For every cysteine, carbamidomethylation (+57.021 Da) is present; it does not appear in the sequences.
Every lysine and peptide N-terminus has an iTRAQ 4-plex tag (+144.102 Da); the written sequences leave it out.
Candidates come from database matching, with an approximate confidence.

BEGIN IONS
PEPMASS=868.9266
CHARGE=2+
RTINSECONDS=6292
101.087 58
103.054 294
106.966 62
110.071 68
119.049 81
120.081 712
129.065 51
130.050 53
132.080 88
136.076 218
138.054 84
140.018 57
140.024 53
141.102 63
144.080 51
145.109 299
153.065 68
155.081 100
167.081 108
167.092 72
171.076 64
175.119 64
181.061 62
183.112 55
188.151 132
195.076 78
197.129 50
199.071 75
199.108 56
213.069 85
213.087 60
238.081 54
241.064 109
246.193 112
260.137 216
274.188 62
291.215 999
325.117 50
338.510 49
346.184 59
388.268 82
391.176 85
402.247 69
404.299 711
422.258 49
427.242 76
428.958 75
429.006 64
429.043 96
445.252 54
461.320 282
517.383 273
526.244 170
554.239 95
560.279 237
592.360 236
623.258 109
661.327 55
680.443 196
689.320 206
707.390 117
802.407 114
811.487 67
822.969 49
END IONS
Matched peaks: 291.22: y1, 120.08: imm. F, 404.30: y2, 145.11: intact tag, 461.32: y3, 592.36: y4, 136.08: imm. Y, 260.14: b1, 526.24: a3, 707.39: y5, 623.26: b4-H2O, 554.24: b3, 391.18: b2, 274.19: y1-NH3
What it could be: {"DMYSFLEDMGLK": "99%"}
Modified residues: only the fixed ones | Calculated mass: 1735.8405 Da | Precursor error: -1.0 ppm | Share of listed intensity explained: 50% | Bonds covered: 8 of 11 | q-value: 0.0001 | Taxon: Homo sapiens

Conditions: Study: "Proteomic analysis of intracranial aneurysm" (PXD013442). Organism of origin: Homo sapiens. The sample: material: brain vessel tissue; groups in itraq mix: control and three intracranial aneurysm subgroups (pooled). The peptides come from proteins digested with trypsin. Fragmentation was carried out by HCD, with LTQ Orbitrap as the instrument.